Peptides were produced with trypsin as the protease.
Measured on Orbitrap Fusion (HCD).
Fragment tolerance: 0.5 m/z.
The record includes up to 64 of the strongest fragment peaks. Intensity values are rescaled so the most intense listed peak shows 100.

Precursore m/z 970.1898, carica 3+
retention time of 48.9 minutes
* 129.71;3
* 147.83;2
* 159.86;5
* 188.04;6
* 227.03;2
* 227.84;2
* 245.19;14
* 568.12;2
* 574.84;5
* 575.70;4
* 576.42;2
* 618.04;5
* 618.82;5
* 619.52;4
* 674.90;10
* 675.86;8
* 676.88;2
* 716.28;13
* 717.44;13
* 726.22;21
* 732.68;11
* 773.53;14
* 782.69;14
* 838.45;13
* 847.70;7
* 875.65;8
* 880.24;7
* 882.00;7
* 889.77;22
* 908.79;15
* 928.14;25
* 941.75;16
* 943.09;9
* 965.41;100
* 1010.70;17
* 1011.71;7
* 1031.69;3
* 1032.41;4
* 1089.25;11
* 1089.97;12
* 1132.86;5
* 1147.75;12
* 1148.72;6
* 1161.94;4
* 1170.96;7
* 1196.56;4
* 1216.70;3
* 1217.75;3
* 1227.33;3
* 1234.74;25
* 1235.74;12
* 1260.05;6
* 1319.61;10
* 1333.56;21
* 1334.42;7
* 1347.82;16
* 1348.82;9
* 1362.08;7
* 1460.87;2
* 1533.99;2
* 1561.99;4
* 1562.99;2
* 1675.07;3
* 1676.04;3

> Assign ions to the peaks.
  716.28 b14-H2O(2+)
  732.68 y6
  838.45 b16(2+) or y14(2+)
  847.70 y7
  880.24 y15-H2O(2+)
  1010.70 y8
  1011.71 y8+i
  1031.69 b19(2+)
  1089.25 b20(2+)
  1132.86 b11
  1147.75 y9
  1148.72 y9+i
  1234.74 y10
  1235.74 y10+i
  1260.05 b23(2+)
  1333.56 b24(2+)
  1347.82 y11 or b13
  1362.08 y24(2+)
  1460.87 y12
  1675.07 b16

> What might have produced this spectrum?
SVVGNLHRLGVTNTIISHYDGRQFPK 0.99

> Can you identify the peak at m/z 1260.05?
m/z 1260.05 corresponds to b23(2+), i.e. the first 23 residues (SVVGNLHRLGVTNTIISHYDGRQ), charge 2+.